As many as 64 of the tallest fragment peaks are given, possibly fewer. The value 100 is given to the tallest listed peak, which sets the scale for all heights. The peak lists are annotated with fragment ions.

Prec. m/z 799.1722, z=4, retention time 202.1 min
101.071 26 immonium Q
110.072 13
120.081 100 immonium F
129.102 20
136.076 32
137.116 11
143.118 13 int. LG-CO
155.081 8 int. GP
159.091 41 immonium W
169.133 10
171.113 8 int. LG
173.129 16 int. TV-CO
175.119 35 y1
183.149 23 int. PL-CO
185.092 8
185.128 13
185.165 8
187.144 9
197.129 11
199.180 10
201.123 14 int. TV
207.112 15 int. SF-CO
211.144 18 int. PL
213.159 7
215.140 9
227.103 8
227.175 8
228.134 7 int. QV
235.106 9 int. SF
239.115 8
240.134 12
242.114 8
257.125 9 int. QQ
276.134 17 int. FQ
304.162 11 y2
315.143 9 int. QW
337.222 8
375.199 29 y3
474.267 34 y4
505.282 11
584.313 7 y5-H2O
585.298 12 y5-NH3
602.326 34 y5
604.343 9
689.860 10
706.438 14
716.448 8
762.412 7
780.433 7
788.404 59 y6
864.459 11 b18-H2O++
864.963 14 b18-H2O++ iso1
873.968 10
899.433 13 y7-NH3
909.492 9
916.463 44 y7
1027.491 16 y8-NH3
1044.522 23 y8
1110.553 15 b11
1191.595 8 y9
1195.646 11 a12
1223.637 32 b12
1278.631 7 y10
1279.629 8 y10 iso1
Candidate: SGGGPLEDLQRLPGPLGTVASFQQWQVAER
Probability: 90%
PTMs: none
Precursor error: +8.8 ppm
Cleavages seen: 12 of 29
Protein match: Protein mono-ADP-ribosyltransferase PARP10 (PARP10, Q53GL7)
Position in protein: 199-228
Species: Homo sapiens

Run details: The origin of the sample is Homo sapiens. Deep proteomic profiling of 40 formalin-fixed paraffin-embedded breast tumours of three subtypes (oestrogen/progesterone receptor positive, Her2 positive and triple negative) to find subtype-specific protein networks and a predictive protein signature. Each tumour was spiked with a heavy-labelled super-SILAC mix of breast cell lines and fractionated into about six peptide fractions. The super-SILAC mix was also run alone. Recorded for this sample: material: breast tumour tissue (FFPE) spiked with super-SILAC mix. Digested with trypsin. These are HCD spectra.